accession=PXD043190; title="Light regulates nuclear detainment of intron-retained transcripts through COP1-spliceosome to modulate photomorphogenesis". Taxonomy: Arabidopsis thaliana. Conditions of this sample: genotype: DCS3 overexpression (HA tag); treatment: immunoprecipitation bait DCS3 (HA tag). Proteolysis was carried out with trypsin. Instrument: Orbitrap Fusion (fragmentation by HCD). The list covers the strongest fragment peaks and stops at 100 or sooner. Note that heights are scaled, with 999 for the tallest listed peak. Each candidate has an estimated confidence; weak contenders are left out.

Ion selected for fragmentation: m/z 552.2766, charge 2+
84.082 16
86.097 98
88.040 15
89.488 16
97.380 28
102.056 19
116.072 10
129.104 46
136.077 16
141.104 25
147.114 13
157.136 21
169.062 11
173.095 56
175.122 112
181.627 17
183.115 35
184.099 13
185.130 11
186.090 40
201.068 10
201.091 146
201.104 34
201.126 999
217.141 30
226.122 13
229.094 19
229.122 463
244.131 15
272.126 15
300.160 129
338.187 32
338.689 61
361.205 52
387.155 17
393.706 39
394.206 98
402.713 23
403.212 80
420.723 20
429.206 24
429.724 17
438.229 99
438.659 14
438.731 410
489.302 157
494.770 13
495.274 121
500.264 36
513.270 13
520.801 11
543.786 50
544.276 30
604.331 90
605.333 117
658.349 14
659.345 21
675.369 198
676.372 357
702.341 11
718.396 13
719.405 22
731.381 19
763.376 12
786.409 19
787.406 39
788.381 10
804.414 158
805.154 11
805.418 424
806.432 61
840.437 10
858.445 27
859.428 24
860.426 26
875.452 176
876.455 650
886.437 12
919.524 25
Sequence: DLAEADKWR
Certainty: confident
Theoretical neutral mass: 1102.5407 Da | Share of listed intensity explained: 50% | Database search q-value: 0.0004
Assigned peaks: 84.082 imm K-17, 86.097 imm L/I, 88.040 a1, 102.056 imm E, 157.136 LA-28 internal, 173.095 AE-28 internal, 175.122 y1, 185.130 LA internal, 201.091 AE internal, 201.126 a2, 229.122 b2, 244.131 DK internal, 300.160 b3, 338.187 y5^2, 361.205 y2, 387.155 AEAD internal, 393.706 y6-18^2, 402.713 y6^2, 429.206 b4, 438.229 y7^2, 489.302 y3, 494.770 y8^2, 604.331 y4, 675.369 y5, 786.409 y6-18, 804.414 y6, 875.452 y7